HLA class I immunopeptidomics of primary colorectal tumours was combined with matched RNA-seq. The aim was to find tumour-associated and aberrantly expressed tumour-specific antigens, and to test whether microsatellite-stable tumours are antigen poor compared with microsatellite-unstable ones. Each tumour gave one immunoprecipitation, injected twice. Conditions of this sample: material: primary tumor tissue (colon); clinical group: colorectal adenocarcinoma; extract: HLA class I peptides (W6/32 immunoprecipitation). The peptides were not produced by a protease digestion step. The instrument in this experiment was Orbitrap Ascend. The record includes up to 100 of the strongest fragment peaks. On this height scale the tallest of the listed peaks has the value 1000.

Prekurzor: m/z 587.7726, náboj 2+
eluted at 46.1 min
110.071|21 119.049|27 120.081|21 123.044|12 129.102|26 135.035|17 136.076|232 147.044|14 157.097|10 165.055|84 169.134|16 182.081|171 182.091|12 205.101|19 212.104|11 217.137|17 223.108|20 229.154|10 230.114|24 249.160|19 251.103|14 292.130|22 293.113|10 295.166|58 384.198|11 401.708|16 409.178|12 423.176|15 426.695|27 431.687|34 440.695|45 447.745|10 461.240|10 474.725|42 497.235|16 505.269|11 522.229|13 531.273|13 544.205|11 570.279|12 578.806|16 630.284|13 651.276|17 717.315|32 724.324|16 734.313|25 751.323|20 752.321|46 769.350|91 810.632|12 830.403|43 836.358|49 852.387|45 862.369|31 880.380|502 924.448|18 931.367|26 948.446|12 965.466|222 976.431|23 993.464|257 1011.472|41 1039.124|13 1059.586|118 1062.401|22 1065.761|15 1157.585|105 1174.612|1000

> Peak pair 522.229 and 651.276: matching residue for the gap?
The gap equals 129.047 and corresponds to glutamate (E), which has a residue mass of 129.043.

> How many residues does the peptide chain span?
9 residues in total.

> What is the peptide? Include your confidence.
YSDRETQLY
How sure: 99%

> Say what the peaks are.
imm. Y 136.076, y1 182.081, a2 223.108, b2 251.103, y2 295.166, b7-H2O++ 431.687, b7++ 440.695, b8++ 497.235, b4 522.229, b5 651.276, a6 724.324, b6-H2O 734.313, b6 752.321, a7 852.387, b7-H2O 862.369, b7 880.380, y7 924.448, a8 965.466, b8-NH3 976.431, b8 993.464, y8 1011.472